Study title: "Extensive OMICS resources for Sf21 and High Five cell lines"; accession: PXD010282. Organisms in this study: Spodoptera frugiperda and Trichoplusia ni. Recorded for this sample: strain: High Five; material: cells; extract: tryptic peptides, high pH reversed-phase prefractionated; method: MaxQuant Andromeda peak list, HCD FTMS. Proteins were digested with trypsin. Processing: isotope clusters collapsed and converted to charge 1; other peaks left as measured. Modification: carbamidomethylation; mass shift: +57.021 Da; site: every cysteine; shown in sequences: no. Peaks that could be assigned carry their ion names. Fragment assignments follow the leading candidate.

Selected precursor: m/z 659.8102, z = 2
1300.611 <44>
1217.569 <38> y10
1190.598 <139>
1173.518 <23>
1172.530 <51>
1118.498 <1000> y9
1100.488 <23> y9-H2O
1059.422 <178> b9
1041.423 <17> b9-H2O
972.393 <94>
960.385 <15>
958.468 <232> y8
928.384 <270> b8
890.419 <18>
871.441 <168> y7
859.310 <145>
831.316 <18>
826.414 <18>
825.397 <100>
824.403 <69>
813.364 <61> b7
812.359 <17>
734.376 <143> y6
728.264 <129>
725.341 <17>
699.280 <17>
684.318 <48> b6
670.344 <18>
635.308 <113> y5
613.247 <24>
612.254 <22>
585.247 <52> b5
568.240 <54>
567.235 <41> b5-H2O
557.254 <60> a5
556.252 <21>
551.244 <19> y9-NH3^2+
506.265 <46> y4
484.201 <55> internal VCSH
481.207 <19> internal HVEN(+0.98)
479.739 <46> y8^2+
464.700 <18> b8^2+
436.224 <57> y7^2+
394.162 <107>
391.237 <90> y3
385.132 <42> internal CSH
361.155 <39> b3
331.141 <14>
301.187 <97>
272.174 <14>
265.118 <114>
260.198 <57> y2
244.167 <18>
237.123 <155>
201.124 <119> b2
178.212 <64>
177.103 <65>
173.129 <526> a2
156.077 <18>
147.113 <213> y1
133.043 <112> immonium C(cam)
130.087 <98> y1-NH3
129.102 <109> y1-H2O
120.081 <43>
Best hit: TVCSHVEN(+0.98)MIK - 0.99
Calculated mass: 1317.6057 Da; Error: +0.1 ppm; Bond coverage: 10 of 10; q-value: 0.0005; Order not fixed by the main ion series: none